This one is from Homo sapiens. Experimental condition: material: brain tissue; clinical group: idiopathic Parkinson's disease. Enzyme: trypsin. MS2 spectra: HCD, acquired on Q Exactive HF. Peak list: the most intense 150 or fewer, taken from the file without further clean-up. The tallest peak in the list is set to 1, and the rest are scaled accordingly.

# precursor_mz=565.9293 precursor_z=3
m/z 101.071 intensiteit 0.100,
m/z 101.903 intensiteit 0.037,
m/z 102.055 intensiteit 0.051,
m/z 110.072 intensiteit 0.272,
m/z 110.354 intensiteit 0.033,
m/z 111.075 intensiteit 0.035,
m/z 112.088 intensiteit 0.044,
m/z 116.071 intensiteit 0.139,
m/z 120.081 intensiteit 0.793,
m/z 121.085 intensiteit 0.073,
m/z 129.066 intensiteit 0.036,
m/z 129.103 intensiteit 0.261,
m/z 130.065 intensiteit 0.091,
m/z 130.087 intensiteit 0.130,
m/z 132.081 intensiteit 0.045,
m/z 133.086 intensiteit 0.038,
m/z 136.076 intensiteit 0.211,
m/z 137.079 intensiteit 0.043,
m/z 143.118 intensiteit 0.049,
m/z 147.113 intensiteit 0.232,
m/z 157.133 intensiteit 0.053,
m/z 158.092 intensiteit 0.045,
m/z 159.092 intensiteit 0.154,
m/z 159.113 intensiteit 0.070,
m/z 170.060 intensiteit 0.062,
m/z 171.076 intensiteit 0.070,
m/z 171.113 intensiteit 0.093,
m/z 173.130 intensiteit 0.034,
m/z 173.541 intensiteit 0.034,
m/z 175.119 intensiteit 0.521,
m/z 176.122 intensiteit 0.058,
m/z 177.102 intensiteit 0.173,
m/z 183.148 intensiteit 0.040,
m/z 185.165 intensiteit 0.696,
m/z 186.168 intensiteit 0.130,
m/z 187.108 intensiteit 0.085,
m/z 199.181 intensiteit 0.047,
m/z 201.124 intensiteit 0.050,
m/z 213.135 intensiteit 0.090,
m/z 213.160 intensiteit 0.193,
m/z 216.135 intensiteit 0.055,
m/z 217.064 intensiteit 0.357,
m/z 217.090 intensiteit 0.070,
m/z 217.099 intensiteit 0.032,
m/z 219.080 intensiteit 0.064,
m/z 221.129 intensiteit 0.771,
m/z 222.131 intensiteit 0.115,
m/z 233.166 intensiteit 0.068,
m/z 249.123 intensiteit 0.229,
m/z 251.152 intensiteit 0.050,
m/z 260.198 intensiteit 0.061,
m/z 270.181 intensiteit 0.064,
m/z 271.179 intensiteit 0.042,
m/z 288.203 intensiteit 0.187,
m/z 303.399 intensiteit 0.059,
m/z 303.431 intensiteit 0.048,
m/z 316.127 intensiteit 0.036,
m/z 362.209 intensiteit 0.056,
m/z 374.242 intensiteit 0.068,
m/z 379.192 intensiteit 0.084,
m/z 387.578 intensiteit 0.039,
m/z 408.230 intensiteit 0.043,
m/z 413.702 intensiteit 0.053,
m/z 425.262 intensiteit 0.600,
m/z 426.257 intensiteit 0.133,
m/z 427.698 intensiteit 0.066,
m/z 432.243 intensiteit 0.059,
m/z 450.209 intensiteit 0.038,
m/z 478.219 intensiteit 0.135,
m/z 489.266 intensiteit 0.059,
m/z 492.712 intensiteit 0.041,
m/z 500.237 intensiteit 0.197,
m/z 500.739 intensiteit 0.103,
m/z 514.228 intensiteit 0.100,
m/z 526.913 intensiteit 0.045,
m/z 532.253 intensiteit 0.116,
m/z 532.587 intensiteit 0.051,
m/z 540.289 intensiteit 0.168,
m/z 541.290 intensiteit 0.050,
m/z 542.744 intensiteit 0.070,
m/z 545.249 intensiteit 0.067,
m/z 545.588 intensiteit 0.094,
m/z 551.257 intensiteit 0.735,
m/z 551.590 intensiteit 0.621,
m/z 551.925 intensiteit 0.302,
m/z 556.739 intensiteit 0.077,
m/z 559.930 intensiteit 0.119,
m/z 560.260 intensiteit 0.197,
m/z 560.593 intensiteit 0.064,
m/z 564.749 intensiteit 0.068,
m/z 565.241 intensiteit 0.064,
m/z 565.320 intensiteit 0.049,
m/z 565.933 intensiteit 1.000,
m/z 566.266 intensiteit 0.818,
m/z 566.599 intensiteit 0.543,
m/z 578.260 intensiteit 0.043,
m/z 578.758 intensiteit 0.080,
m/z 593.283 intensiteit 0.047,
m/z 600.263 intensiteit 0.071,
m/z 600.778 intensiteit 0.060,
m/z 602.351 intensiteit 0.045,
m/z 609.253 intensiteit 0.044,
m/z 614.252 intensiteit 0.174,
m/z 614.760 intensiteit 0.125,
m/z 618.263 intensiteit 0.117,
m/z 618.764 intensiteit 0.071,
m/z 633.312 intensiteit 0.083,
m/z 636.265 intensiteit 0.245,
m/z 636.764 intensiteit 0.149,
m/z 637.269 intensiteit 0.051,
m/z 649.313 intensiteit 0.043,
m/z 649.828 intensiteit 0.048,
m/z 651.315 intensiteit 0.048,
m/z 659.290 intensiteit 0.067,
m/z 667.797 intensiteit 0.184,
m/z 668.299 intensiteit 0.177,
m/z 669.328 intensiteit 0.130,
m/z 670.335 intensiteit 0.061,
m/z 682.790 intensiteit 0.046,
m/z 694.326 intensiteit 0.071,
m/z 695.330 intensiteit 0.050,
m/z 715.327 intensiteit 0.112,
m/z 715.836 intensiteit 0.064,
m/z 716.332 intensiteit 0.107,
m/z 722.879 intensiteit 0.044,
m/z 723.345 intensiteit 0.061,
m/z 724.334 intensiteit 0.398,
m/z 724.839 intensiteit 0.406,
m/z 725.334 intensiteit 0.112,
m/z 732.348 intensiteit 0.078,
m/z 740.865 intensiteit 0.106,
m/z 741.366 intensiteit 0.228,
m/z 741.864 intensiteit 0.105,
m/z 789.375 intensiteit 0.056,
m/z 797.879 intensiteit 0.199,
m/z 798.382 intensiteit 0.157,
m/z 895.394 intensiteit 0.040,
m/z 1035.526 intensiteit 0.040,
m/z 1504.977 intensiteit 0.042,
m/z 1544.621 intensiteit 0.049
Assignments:
| m/z | ion |
|---|---|
| 102.055 | E immonium |
| 110.072 | H immonium |
| 111.075 | H immonium isotope |
| 112.088 | R-NH3 immonium |
| 120.081 | F immonium |
| 121.085 | F immonium isotope |
| 158.092 | y(1)-NH3 |
| 159.092 | W immonium |
| 175.119 | y(1) |
| 176.122 | y(1) isotope |
| 185.165 | LV-CO internal |
| 186.168 | LV-CO internal isotope |
| 213.135 | y(3)++ |
| 213.160 | LV internal |
| 221.129 | a(2) |
| 222.131 | a(2) isotope |
| 249.123 | b(2) |
| 251.152 | HL internal |
| 271.179 | y(2)-NH3 |
| 288.203 | y(2) |
| 362.209 | b(3) |
| 408.230 | y(3)-NH3 |
| 425.262 | y(3) |
| 532.253 | y(12)+++ |
| 532.587 | y(12)+++ isotope |
| 540.289 | y(4) |
| 541.290 | y(4) isotope |
| 559.930 | parent-H2O+++ |
| 560.260 | parent-NH3+++ |
| 560.593 | parent-NH3+++ isotope |
| 565.933 | parent+++ |
| 566.266 | parent+++ isotope |
| 566.599 | parent+++ 2nd isotope |
| 609.253 | y(9)-H2O++ |
| 618.263 | y(9)++ |
| 618.764 | y(9)++ isotope |
| 651.315 | y(5)-H2O |
| 659.290 | y(10)-NH3++ |
| 667.797 | y(10)++ |
| 668.299 | y(10)++ isotope |
| 669.328 | y(5) |
| 670.335 | y(5) isotope |
| 715.327 | y(11)-H2O++ |
| 724.334 | y(11)++ |
| 724.839 | y(11)++ isotope |
| 725.334 | y(11)++ 2nd isotope |
| 797.879 | y(12)++ |
| 798.382 | y(12)++ isotope |
Possible identities:
1. TFLVWVNEEDHLR, carrying a calcium ion in place of two protons (+37.947 Da) at an undetermined site (highly likely)
Neutral mass: 1694.766 Da